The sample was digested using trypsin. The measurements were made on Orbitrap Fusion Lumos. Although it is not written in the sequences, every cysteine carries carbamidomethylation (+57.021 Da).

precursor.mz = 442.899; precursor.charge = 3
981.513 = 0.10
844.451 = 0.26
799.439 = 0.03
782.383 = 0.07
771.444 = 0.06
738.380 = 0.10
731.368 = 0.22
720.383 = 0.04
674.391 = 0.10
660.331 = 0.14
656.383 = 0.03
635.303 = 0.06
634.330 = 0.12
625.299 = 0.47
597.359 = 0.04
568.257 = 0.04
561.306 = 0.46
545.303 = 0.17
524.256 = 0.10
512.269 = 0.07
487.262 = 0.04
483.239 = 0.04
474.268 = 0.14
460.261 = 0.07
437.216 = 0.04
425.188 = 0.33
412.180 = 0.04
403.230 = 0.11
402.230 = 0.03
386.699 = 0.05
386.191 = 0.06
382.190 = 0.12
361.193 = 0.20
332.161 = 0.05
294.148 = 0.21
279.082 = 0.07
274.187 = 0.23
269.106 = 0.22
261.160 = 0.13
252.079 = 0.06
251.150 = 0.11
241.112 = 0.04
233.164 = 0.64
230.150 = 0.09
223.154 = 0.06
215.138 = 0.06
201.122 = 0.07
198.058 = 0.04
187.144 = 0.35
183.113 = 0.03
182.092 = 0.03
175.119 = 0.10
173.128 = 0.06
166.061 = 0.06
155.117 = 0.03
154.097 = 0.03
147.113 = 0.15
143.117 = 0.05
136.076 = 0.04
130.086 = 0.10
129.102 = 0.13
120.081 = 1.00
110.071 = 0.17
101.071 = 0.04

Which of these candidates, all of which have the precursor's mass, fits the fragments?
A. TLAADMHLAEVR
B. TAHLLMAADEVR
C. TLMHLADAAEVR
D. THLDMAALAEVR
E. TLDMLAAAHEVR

Option C.

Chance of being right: 99%
Fragment matches: y1 (175.119), y2 (274.187), y3 (403.230), y4 (474.268), y5 (545.303), y6 (660.331), y7 (731.368), y8 (844.451), y9 (981.513), b2 (215.138), b4 (483.239), b7 (782.383), a2 (187.144), internal LMH (382.190), internal HLAD (437.216), H immonium (110.071)